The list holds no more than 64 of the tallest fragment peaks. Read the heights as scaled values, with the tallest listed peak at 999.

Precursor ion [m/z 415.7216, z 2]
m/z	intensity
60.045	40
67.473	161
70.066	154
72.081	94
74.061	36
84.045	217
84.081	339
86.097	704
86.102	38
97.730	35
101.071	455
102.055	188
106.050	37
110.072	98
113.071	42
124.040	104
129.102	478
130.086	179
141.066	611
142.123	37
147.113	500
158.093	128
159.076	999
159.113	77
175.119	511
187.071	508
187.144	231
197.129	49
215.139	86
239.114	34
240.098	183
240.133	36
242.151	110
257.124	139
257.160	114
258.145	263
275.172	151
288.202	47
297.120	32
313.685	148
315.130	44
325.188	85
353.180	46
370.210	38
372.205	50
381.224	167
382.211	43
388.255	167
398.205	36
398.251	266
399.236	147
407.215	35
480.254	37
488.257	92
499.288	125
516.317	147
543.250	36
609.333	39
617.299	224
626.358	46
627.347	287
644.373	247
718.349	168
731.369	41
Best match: GEQQIQK
Confidence: very high
Modified residues: none | Molecular formula: C34H59N11O13 | Precursor error: -0.9 ppm | Matched intensity: 56% | Species: Homo sapiens | Observed mass: 829.429 Da | Order not fixed by the main ion series: G1-E2
Explained peaks:
* 84.05 = immonium E-H2O
* 84.08 = immonium K-NH3
* 86.10 = immonium L/I
* 101.07 = immonium Q
* 102.06 = immonium E
* 129.10 = y1-H2O
* 130.09 = y1-NH3
* 147.11 = y1
* 159.08 = a2
* 187.07 = b2
* 257.16 = y2-H2O
* 258.15 = y2-NH3
* 275.17 = y2
* 297.12 = b3-H2O
* 315.13 = b3
* 370.21 = internal QQI
* 388.26 = y3
* 499.29 = y4-NH3
* 516.32 = y4
* 627.35 = y5-NH3
* 644.37 = y5

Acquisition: Sample from Homo sapiens. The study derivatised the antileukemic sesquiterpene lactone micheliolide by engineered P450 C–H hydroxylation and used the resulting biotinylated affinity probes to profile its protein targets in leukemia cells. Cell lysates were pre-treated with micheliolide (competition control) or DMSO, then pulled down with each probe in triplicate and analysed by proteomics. Enzymatic digestion was performed using trypsin. The instrument was Q Exactive Plus, and the fragmentation method was HCD.